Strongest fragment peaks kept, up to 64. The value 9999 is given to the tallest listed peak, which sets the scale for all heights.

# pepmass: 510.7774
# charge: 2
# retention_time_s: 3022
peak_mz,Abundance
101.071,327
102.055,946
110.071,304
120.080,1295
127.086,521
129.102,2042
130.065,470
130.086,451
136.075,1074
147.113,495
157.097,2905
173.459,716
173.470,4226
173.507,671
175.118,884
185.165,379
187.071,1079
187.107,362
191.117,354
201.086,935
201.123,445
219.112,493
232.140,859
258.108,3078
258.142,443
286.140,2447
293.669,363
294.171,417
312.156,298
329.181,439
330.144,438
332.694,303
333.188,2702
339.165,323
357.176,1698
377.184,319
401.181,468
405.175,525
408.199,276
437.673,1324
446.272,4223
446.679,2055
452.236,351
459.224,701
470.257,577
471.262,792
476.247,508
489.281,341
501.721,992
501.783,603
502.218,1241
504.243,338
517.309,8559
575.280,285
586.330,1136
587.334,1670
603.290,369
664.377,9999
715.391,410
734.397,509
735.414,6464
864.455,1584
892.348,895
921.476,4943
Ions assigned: y1 +R at 175.118, y2 +G at 232.140, y3 +T at 333.188, y4 +L at 446.272, y5 +A at 517.309, y6 +F at 664.377, y6²⁺ at 332.694, y7 +A at 735.414, y8 +E at 864.455, y9 +G at 921.476, b2 +VG at 157.097, b3 +E at 286.140, b4 +A at 357.176, b5 +F at 504.243, b6 +A at 575.280, y9-H2O²⁺ at 452.236, b4-H2O at 339.165, a2 at 129.102, a3 at 258.142, a4 at 329.181, a5 at 476.247, int(GE) at 187.071, int(AF-CO) at 191.117, int(EA) at 201.086, int(AF) at 219.112, int(GEA) at 258.108, int(GEAF) at 405.175, Imm-E at 102.055, Imm-F at 120.080
Proposed sequence: VGEAFALTGR [very strong]
Error: +0.2 ppm
Explained intensity: 70%
Cleavages seen: 9 of 9
Precursor neutral mass: 1019.540 Da
Stretches of unproven order: none

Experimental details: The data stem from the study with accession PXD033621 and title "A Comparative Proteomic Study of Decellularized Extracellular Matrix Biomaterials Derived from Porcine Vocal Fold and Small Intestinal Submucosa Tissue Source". Biological source: Sus scrofa. Sample details: material: vocal fold; treatment: native (not decellularized). The proteins underwent trypsin digestion. What were the spectra measured on? Orbitrap Fusion.